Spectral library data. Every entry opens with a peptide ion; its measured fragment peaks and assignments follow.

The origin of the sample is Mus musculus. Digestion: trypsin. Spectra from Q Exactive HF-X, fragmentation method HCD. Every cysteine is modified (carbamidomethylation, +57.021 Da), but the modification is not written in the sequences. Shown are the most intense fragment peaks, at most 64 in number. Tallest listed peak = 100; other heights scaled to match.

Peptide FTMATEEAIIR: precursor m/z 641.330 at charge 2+
101.072 ... 15
104.053 ... 25 immonium M
110.072 ... 67
120.081 ... 50 immonium F
129.066 ... 8
129.103 ... 100
130.086 ... 14
136.076 ... 26
147.113 ... 24
157.134 ... 9
159.092 ... 8
173.129 ... 9
175.120 ... 23 y1+
176.107 ... 12
183.149 ... 7
199.181 ... 11
201.124 ... 17
215.140 ... 14
216.135 ... 8
216.284 ... 21
221.129 ... 24 a2+
226.119 ... 11
231.115 ... 13 b2-H2O+
239.114 ... 10
240.098 ... 10
244.130 ... 8
249.124 ... 17 b2+
261.156 ... 37
262.155 ... 8
303.924 ... 14
309.167 ... 14
337.160 ... 10
362.154 ... 11 b3-H2O+
366.177 ... 22
376.184 ... 16
381.688 ... 16
432.258 ... 13
467.226 ... 14
475.250 ... 9
517.805 ... 18
526.809 ... 22
541.816 ... 14
545.344 ... 13
562.299 ... 11
580.309 ... 9
588.338 ... 13
596.355 ... 7
601.367 ... 9 y5+
625.308 ... 9
631.856 ... 12
632.853 ... 16
693.398 ... 18
701.416 ... 8
730.414 ... 13 y6+
806.472 ... 11
814.503 ... 10
831.458 ... 29 y7+
902.494 ... 32 y8+
915.534 ... 25
943.535 ... 13
944.545 ... 35
945.534 ... 10
984.543 ... 11
1033.534 ... 33 y9+
Confidence in the match: 99%